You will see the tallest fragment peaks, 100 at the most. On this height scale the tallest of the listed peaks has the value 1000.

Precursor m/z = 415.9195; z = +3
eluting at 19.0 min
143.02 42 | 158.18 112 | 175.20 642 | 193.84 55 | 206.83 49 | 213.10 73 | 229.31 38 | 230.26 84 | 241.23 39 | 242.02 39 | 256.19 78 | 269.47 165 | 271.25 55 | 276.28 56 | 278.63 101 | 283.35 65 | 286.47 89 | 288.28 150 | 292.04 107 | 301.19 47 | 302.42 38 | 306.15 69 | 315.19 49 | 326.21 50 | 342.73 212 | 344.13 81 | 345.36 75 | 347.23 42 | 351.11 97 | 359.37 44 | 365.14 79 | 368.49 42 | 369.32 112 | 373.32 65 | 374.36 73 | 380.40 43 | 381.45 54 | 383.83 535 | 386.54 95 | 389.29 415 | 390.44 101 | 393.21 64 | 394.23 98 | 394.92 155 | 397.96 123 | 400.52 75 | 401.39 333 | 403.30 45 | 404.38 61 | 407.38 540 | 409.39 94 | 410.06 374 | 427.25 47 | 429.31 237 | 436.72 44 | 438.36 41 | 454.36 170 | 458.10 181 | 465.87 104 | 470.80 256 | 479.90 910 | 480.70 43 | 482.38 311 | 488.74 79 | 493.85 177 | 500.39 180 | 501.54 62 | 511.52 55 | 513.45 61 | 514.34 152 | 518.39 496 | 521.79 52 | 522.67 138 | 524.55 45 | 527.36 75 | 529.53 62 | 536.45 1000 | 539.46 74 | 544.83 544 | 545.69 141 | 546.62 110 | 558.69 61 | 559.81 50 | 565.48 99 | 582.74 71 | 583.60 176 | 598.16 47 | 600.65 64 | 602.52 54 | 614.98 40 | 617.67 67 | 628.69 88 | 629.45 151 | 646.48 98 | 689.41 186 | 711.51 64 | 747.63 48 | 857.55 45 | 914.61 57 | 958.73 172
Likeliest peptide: (+229.16)-RITQETIR, probability 99%
Mass error: -3.0 ppm; Explained intensity: 39%; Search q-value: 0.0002; Protein: Titin (Ttn, A2ASS6); Location: 550-557; Organism: Mus musculus; Precursor neutral mass: 1244.737 Da
Interpreted peaks:
  536.45 b_7^2
  479.90 b_6^2
  175.20 y_1
  518.39 y_4
  389.29 y_3
  410.06 prec-H2O^3
  482.38 b_2-NH3
  470.80 b_6-H2O^2
  429.31 b_5^2
  958.73 b_6
  288.28 y_2
  158.18 y_1-NH3
  390.44 y_3 iso1
  646.48 y_5
  386.54 b_1
  374.36 y_6^2
  857.55 b_5

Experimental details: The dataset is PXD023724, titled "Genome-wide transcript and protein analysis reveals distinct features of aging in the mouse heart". Source organism: Mus musculus. Recorded for this sample: strain: Diversity Outbred; material: heart; mixed in run: 10 mice of ages 6, 12 and 18 months, both sexes. Digest: trypsin. Setup: Orbitrap Fusion, CID. MS2 resolution: low (0.5 m/z tolerance).